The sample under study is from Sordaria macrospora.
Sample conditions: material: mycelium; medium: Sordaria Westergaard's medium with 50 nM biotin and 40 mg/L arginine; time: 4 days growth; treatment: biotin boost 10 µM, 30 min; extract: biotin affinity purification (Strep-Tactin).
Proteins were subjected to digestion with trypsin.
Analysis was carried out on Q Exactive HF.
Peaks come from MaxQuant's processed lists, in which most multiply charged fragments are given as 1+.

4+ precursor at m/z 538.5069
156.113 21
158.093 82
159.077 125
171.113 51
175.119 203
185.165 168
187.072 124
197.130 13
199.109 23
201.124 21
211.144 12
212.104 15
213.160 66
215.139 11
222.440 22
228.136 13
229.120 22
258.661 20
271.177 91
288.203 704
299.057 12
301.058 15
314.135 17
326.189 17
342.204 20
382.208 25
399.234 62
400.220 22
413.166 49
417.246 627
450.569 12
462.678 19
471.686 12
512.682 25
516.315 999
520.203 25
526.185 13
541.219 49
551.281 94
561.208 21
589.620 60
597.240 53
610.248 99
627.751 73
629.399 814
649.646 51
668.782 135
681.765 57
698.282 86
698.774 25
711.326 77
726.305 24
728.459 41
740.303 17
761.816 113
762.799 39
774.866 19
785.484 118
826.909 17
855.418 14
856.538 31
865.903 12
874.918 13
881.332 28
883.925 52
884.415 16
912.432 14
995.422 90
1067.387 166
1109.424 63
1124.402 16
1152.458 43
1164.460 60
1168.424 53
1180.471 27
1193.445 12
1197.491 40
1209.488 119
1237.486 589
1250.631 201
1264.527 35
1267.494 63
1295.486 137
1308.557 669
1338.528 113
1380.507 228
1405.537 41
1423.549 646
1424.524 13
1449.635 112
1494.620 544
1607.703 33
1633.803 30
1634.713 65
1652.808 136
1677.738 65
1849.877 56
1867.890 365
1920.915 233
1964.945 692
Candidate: ADPTDSSQVGAPMAGVLVELR + a calcium ion in place of two protons (+37.947 Da) (site open)
Match confidence: very likely
Source protein: Pyruvate carboxylase (SMACR_05967, A0A8S8ZUM7); Protein positions: 1074-1094; Protein's organism: Sordaria macrospora; Measured neutral mass: 2149.998 Da
Peak labels: 158.093 y(1)-NH3 | 159.077 a(2) | 171.113 int PT-CO | 175.119 y(1) | 185.165 int VL-CO | 187.072 b(2) | 199.109 int PT | 201.124 int VE-CO | 213.160 int VL | 228.136 int QV | 229.120 int VE | 258.661 y(4)^2 | 271.177 y(2)-NH3 | 288.203 y(2) | 314.135 int DPT | 342.204 int LVE | 399.234 y(3)-H2O | 400.220 y(3)-NH3 | 417.246 y(3) | 516.315 y(4) | 629.399 y(5) | 785.484 y(7) | 874.918 y(17)-H2O^2 | 883.925 y(17)^2 | 1067.387 b(11) | 1267.494 a(13) | 1295.486 b(13) | 1405.537 b(15)-H2O | 1423.549 b(15) | 1849.877 y(18)-H2O | 1867.890 y(18) | 1964.945 y(19)